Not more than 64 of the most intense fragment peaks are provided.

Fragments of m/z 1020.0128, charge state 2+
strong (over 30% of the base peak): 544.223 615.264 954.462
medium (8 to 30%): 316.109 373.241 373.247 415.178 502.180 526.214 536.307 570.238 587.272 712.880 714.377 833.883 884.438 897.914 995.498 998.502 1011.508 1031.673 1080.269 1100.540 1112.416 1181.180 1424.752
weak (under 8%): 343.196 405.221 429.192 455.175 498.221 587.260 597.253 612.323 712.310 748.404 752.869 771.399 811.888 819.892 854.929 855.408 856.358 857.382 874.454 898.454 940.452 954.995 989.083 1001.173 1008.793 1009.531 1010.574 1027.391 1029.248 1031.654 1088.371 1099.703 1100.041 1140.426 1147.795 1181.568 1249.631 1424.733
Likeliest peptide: AEDLDAPGSPNSHIVYQLL, confident
Chemical formula: C90H139N23O31
Calculated monoisotopic mass: 2038.0007 Da
Mass error: +5.1 ppm
Cleavages seen: 10 of 18
From protein: Cadherin-16 (Cdh16, O88338)
Location: 362-380
Protein's organism: Mus musculus
Neutral mass: 2038.011 Da
Peak assignments: 615.26 [b_6], 954.46 [b_18(2+)], 544.22 [b_5], 897.91 [b_17(2+)], 712.88 [y_13(2+)], 536.31 [y_4], 526.21 [b_5-H2O], 1011.51 [precursor-NH3(2+)], 316.11 [b_3], 373.25 [y_3], 1424.75 [y_13], 833.88 [b_16(2+)], 856.36 [b_9], 597.25 [b_6-H2O], 712.31 [b_7], 429.19 [b_4], 748.40 [y_14(2+)]

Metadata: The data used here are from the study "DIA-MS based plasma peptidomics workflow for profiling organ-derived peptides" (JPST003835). The material is from Mus musculus. Sample conditions: material: kidney; extract: endogenous peptide extract. Enzyme: none (no digestion step). Recorded on timsTOF HT.